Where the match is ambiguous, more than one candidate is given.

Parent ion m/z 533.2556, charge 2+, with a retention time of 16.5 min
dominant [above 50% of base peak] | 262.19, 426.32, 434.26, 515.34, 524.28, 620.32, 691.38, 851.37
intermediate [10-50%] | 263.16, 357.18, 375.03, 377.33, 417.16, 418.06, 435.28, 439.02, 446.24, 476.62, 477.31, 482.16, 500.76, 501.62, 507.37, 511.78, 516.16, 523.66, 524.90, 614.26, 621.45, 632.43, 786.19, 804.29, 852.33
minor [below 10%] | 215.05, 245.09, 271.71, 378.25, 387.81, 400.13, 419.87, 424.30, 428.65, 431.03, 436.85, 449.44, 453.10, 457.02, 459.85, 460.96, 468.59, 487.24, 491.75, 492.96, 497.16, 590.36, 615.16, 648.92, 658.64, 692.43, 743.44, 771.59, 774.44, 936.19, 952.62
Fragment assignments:
  262.19 y2+
  377.33 y3+
  434.26 y4+
  620.32 y6+
  691.38 y7+
  851.37 y8+
  426.32 y8++
  215.05 b2+
  446.24 b4+
  632.43 b6+
  804.29 b8+
  245.09 y2-NH3+
  417.16 y4-NH3+
  357.18 b3-H2O+
  614.26 b6-H2O+
  524.28 precursor-H2O++
  435.28 y4+ 13C
  621.45 y6+ 13C
  692.43 y7+ 13C
  852.33 y8+ 13C
Plausible peptides: {"ITC[Carbamidomethyl]ASVGDSR": "99%"}
Mods: carbamidomethylation on C3; Molecular formula: C41H72N14O17S; Calculated monoisotopic mass: 1064.4921 Da; Mass error: +4.3 ppm; Protein: protein-serine/threonine phosphatase (Tb05.30H13.1000, Q57V97); Order not fixed by the main ion series: I1-T2, S5-V6, S9-R10

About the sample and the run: This sample is of Trypanosoma brucei origin. Sample conditions: material: cell lysate; treatment: affinity pull-down with TbUMSBP2 bait; extract: high-salt eluate, SDS-PAGE gel band, tryptic digest. Proteins were proteolysed with trypsin. Instrument: LTQ Orbitrap, CID. Fragment masses are of low resolution, good to about 0.5 m/z.